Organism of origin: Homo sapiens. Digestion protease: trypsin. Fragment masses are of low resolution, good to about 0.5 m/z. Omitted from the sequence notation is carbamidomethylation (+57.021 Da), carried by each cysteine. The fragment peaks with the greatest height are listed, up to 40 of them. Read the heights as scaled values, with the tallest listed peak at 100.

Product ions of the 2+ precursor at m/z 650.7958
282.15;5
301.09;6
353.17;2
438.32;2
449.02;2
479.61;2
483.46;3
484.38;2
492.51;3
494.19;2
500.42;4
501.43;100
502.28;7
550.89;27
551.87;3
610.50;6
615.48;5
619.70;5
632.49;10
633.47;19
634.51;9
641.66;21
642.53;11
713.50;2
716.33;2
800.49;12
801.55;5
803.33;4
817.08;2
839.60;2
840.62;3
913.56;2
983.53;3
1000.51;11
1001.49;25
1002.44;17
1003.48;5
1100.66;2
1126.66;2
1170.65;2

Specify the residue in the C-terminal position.
Arginine [R].

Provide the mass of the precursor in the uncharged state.
The m/z less the proton mass (1.00728), all multiplied by 2, is 1299.577 Da.

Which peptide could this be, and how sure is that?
{"NGESLSM[Oxidation]DYIR": "secure, 98%"}

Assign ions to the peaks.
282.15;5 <unassigned>
301.09;6 <b3>
353.17;2 <unassigned>
438.32;2 <unassigned>
449.02;2 <unassigned>
479.61;2 <unassigned>
483.46;3 <b5-H2O>
484.38;2 <unassigned>
492.51;3 <unassigned>
494.19;2 <unassigned>
500.42;4 <unassigned>
501.43;100 <b5>
502.28;7 <b5 iso1>
550.89;27 <unassigned>
551.87;3 <unassigned>
610.50;6 <unassigned>
615.48;5 <unassigned>
619.70;5 <unassigned>
632.49;10 <unassigned>
633.47;19 <unassigned>
634.51;9 <unassigned>
641.66;21 <parent-H2O++>
642.53;11 <unassigned>
713.50;2 <y5>
716.33;2 <unassigned>
800.49;12 <y6>
801.55;5 <y6 iso1>
803.33;4 <unassigned>
817.08;2 <unassigned>
839.60;2 <unassigned>
840.62;3 <unassigned>
913.56;2 <y7>
983.53;3 <y8-NH3>
1000.51;11 <y8>
1001.49;25 <unassigned>
1002.44;17 <unassigned>
1003.48;5 <unassigned>
1100.66;2 <unassigned>
1126.66;2 <b10>
1170.65;2 <unassigned>

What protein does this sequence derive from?
Intermembrane lipid transfer protein VPS13A (VPS13A, Q96RL7), residues 1911 to 1921.

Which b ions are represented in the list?
b3, b5 and b10.

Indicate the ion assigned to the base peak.
The m/z 501.43 peak is b5, meaning the first 5 residues (NGESL), charge 1+.

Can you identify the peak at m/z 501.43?
The peak at m/z 501.43 comes from b5, that is, the first 5 residues (NGESL), charge 1+.